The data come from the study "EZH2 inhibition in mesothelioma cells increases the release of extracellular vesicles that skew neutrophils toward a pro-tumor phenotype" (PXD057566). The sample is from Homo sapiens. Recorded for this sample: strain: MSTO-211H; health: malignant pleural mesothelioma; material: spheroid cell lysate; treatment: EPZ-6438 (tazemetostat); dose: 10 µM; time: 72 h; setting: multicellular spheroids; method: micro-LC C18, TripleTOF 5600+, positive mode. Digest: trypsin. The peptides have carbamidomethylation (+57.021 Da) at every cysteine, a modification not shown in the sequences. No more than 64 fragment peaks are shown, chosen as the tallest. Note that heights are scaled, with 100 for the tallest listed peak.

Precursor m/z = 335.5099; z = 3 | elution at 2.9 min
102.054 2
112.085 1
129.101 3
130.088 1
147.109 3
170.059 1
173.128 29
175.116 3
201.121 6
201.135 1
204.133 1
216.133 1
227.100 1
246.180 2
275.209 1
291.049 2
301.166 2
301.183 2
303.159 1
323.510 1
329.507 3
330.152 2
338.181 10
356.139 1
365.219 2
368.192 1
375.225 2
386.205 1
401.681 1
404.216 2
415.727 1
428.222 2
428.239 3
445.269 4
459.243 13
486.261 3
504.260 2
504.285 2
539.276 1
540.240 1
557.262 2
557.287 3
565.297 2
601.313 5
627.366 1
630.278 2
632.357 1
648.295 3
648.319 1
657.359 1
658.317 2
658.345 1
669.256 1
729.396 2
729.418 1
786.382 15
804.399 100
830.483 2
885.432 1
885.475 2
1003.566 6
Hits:
  SLETENRR (85%)
  ISREESQR (10%)
The fragments do not clearly separate these candidates.
Mods: none
Intensity explained: 70%
Bonds covered: 5 of 7
What each peak is, assuming the first:
- y1, 175.116
- y3, 445.269
- y5 2+, 338.181
- y6, 804.399
- y7 2+, 459.243
- b2, 201.121
- y3-NH3, 428.239
- y4-NH3, 557.287
- y5-NH3, 658.317
- y6-H2O, 786.382
- a2, 173.128
- p-H2O 3+, 329.507
- immonium E, 102.054